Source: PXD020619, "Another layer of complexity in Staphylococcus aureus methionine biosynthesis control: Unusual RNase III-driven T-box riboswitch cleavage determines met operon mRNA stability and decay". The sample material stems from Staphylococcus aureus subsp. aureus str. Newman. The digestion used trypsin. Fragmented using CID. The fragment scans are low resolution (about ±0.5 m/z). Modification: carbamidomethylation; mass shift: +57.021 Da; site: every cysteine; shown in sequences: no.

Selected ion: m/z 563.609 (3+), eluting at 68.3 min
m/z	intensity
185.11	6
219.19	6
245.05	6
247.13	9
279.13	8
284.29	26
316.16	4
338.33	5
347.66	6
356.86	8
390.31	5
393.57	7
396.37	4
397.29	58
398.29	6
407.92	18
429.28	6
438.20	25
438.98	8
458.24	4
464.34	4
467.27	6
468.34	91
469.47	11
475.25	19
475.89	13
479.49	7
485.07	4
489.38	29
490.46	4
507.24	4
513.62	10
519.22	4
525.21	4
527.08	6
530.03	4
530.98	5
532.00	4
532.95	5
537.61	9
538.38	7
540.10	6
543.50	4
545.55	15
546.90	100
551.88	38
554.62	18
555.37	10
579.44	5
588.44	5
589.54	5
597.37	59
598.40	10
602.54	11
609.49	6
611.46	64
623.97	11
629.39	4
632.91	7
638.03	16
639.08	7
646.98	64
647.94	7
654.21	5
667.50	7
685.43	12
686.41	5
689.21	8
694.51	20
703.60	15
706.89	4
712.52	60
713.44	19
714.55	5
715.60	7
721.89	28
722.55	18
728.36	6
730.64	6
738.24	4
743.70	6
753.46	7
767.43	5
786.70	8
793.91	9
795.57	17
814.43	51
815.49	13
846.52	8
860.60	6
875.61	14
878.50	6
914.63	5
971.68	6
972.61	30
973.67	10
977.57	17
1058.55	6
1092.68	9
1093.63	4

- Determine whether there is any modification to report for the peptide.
  Yes, record a heavy SILAC label on R14.

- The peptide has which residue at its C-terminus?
  Arginine, R.

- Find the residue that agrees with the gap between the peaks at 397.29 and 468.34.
  gap=71.05; residue=alanine (A); residue mass=71.04

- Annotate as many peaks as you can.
  185.11 y_1 +R(+10)
284.29 y_2 +V
397.29 y_3 +I
468.34 y_4 +A
597.37 y_5 +E
712.52 y_6 +D
875.61 y_7 +Y
438.20 y_7^2+
721.89 y_12^2+
795.57 y_13^2+ +F
247.13 b_2 +VF
685.43 b_6
814.43 b_7 +E
407.92 b_7^2+
977.57 b_8 +Y
489.38 b_8^2+
546.90 b_9^2+ +D
611.46 b_10^2+ +E
646.98 b_11^2+ +A
703.60 b_12^2+ +I
579.44 y_5-H2O
602.54 b_10-H2O^2+
638.03 b_11-H2O^2+
219.19 a_2
694.51 b_12-H2O^2+ or y_6-H2O
398.29 y_3 iso1
469.47 y_4 iso1
598.40 y_5 iso1
686.41 b_6 iso1
713.44 y_6 iso1
815.49 b_7 iso1

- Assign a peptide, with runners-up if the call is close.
  VFEHTAEYDEAIVR(+10) (prob. 0.99)